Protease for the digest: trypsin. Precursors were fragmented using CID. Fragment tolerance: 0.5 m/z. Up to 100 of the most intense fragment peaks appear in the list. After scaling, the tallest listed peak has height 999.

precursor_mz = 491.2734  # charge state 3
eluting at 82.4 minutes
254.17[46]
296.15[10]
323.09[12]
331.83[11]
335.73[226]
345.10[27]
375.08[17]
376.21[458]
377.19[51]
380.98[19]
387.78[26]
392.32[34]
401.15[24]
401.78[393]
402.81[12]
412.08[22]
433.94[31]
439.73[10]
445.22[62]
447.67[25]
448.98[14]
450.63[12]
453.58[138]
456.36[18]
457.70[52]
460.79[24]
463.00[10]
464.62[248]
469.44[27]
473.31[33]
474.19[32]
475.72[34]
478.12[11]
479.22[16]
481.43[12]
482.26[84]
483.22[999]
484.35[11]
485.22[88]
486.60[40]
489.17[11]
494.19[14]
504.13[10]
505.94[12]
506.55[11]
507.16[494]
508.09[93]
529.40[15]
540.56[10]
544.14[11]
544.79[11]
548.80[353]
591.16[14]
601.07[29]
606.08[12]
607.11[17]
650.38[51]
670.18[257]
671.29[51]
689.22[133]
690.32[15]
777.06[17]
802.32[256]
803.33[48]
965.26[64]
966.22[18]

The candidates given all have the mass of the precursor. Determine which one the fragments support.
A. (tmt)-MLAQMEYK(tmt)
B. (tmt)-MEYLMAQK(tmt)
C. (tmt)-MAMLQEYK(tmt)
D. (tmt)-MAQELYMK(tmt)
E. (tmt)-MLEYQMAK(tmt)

The answer is D. Match counts for b and y ions: 3 for A, 2 for B, 1 for C, 10 for D and 3 for E.

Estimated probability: 0.99
Marked peaks: b6²⁺ = 483.22; y2 = 507.16; y1 = 376.21; b5²⁺ = 401.78; b7²⁺ = 548.80; y3 = 670.18; b5 = 802.32; y3²⁺ = 335.73; b4 = 689.22; y2 isotope = 508.09; p-H2O³⁺ = 485.22; b6 = 965.26; y1 isotope = 377.19; b5 isotope = 803.33; y2²⁺ = 254.17; y4²⁺ = 392.32; b4²⁺ = 345.10; y5-H2O²⁺ = 447.67; b6 isotope = 966.22; b4 isotope = 690.32